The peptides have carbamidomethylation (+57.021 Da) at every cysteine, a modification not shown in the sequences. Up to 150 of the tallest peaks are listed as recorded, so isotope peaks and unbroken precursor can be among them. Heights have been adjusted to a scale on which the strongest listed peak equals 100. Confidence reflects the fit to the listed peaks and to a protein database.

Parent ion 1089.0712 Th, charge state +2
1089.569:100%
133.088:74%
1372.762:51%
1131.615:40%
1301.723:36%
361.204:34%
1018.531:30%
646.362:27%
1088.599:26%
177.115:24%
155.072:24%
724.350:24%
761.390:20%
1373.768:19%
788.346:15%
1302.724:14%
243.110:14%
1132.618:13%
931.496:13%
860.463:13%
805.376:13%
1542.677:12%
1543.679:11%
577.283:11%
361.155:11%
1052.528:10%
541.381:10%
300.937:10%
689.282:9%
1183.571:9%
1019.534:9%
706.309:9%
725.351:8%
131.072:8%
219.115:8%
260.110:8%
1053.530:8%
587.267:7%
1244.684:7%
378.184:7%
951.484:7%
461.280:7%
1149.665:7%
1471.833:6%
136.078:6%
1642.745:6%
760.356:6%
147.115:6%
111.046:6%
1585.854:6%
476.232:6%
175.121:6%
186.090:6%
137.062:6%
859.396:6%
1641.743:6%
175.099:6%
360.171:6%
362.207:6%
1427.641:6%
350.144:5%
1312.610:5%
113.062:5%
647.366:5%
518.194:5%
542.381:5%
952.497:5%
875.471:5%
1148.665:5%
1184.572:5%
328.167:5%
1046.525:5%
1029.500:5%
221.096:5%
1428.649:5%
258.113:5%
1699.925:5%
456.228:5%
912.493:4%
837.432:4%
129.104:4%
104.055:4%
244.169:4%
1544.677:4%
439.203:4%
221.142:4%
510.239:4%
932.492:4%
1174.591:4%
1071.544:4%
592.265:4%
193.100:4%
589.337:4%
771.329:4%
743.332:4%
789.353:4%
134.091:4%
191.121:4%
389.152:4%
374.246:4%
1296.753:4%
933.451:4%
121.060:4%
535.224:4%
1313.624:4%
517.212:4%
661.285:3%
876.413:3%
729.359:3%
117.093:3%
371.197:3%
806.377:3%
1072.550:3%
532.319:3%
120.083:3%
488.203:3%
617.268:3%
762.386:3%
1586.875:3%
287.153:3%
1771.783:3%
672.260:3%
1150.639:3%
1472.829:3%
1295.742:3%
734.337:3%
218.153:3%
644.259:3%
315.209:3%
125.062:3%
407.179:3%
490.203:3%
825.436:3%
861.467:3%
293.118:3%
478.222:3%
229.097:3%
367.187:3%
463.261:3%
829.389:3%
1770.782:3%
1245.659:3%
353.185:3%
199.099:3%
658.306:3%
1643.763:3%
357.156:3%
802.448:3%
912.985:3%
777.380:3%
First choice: AFMQNNVAGILSAVDGGASNLK, almost certain
Mods: none; Mass error: +15.2 ppm; Bond coverage: 17 of 21; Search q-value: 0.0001; Organism: Carnobacterium divergens; Observed mass: 2176.128 Da
Identified fragments:
  1372.76 y15+
  1131.62 y12+
  1301.72 y14+
  1018.53 y11+
  646.36 y7+
  761.39 y8+
  1373.77 y15+ isotope
  788.35 b7-NH3+
  1302.72 y14+ isotope
  1132.62 y12+ isotope
  931.50 y10+
  860.46 y9+
  805.38 b7+
  689.28 b6-NH3+
  1019.53 y11+ isotope
  706.31 b6+
  219.12 b2+
  461.28 y4+
  1471.83 y16+
  147.12 y1+
  859.40 b8-NH3+
  647.37 y7+ isotope
  328.17 internal-NNV
  1046.53 b10+
  1029.50 b10-NH3+
  1699.93 y18+
  456.23 internal-QNNV
  129.10 y1-H2O+
  104.06 imm. M
  932.49 y10+ isotope
  592.27 b5+
  589.34 y6+
  789.35 b7-NH3+ isotope
  191.12 a2+
  374.25 y3+
  876.41 b8+
  806.38 b7+ isotope
  532.32 y5+
  120.08 imm. F
  488.20 internal-MQNN
  762.39 y8+ isotope
  1472.83 y16+ isotope
  407.18 internal-FMQ
  861.47 y9+ isotope
  478.22 b4+
  357.16 internal-QNN
  777.38 a7+
Looks chimeric with: ANGYEVDDEMTNIFTDWR (2+), giving y1+ 175.12, b2+ 186.09, b3+ 243.11, y2+ 361.20, y3+ 476.23, b5+ 535.22, y4+ 577.28, y5+ 724.35, y6+ 837.43, y7+ 951.48, y8+ 1052.53, y9+ 1183.57, y10+ 1312.61, y11+ 1427.64, y12+ 1542.68, y13+ 1641.74, y14+ 1770.78

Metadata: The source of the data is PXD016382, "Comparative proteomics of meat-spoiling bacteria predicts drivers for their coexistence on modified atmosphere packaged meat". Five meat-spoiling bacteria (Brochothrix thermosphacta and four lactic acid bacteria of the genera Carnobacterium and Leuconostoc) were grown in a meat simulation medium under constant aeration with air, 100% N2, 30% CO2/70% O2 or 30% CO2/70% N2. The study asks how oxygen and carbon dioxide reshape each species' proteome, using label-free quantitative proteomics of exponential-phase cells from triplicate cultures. Protein digestion was performed with trypsin. MS2 spectra: HCD, acquired on Q Exactive HF-X.